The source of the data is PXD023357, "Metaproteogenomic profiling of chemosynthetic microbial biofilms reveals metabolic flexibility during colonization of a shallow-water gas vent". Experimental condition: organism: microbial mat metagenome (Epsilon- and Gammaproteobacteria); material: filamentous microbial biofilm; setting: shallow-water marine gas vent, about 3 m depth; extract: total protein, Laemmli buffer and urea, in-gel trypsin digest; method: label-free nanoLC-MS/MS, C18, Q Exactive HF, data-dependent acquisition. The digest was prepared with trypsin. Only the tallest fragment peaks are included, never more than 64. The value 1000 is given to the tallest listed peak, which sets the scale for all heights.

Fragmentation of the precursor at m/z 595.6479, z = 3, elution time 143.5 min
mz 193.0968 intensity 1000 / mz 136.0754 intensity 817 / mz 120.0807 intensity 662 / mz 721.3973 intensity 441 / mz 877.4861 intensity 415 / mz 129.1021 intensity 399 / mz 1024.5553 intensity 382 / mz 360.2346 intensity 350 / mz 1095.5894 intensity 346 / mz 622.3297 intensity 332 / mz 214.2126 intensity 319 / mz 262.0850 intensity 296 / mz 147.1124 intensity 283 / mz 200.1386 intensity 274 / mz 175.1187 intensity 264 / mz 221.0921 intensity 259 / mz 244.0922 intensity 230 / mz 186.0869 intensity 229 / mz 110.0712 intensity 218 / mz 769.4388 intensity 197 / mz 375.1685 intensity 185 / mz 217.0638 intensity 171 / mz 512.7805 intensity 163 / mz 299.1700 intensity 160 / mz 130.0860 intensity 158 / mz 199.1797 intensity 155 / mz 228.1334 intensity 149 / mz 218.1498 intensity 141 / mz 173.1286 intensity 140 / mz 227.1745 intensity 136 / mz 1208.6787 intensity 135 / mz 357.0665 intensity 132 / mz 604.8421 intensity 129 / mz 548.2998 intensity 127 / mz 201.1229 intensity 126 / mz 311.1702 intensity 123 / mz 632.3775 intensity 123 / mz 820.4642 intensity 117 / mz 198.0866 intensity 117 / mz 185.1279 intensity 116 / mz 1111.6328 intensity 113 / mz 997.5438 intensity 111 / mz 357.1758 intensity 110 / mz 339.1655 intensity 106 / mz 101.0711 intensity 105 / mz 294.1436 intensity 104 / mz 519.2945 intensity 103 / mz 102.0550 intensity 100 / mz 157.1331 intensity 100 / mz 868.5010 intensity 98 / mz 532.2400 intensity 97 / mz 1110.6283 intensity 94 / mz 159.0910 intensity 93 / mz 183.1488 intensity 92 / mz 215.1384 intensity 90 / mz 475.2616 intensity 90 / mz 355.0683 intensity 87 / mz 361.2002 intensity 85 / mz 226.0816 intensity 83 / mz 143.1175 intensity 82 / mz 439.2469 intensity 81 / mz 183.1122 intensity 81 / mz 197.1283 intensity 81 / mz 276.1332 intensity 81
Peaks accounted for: y1 +R at 175.1187, y3 +GK at 360.2346, y4 +D at 475.2616, y5 +F at 622.3297, y6 +V at 721.3973, y6²⁺ at 361.2002, y7 +V at 820.4642, y8 +G at 877.4861, y8²⁺ at 439.2469, y9 +F at 1024.5553, y9²⁺ at 512.7805, y10 +A at 1095.5894, y10²⁺ at 548.2998, y11 +L at 1208.6787, y11²⁺ at 604.8421, b2 +GY at 221.0921, a2 at 193.0968, int LA-CO at 157.1331, int LA at 185.1279, int IL-CO at 199.1797, int NI-CO at 200.1386, int EN-H2O at 226.0816, int IL at 227.1745, int NI at 228.1334, int EN at 244.0922, int AFG at 276.1332, int ENI-H2O at 339.1655, int ENI at 357.1758, immonium E at 102.0550, immonium F at 120.0807, immonium Y at 136.0754
ID: GYENILAFGVVFDGKR, 99%
Mods: none
Molecular formula: C83H125N21O23
Theoretical neutral mass: 1783.9257 Da
Bonds covered: 11 of 15
Precursor neutral mass: 1783.922 Da
Stretches of unproven order: G1-Y2, E3-I5, G14-K15
Further peaks fit a co-eluting peptide: M[+15.9949]NIGQILEVHLGMIAK/3 at m/z 594.99, with y1 at 147.1124, y2 at 218.1498, b2 at 262.0850, b3 at 375.1685, y5 at 519.2945, y6 at 632.3775, y7 at 769.4388, y8 at 868.5010, y9 at 997.5438, y10 at 1110.6283